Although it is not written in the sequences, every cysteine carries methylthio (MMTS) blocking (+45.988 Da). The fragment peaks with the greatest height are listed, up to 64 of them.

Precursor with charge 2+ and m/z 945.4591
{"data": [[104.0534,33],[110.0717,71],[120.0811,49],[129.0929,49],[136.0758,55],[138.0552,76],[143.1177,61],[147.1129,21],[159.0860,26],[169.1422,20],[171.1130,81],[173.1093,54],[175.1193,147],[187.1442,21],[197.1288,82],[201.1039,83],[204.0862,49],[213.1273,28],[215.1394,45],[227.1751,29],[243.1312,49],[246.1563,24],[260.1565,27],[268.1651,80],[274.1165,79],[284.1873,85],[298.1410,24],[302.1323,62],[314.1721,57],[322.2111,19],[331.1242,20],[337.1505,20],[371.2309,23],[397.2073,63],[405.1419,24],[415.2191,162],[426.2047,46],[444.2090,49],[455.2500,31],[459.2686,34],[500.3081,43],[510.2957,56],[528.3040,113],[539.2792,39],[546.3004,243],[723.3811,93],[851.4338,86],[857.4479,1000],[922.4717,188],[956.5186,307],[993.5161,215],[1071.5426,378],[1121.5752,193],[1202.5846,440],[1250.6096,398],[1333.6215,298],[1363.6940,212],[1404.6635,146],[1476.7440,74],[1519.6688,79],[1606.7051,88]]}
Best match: GLLSDAMMDVPVDSAAAAR - 99%
Calculated monoisotopic mass: 1888.9023 Da
Mass error: +0.7 ppm
Matched intensity: 51%
Cleavages seen: 12 of 18
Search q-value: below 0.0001
Annotation: 104.0534 -> imm M, 143.1177 -> a2, 171.1130 -> b2, 175.1193 -> y1, 197.1288 -> internal-VP, 227.1751 -> internal-LL, 246.1563 -> y2, 302.1323 -> internal-VDS, 371.2309 -> b4, 405.1419 -> internal-SDAM, 459.2686 -> y5, 539.2792 -> b6-H2O, 546.3004 -> y6, 857.4479 -> y9, 956.5186 -> y10, 1071.5426 -> y11, 1202.5846 -> y12, 1333.6215 -> y13, 1404.6635 -> y14

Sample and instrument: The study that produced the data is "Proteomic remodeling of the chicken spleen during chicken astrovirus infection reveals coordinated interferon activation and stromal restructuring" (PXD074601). Derived from Gallus gallus. Recorded for this sample: strain: specific-pathogen-free White Leghorn; material: spleen; time: 4 days post-infection. The sample was digested using trypsin. Measured on Q Exactive.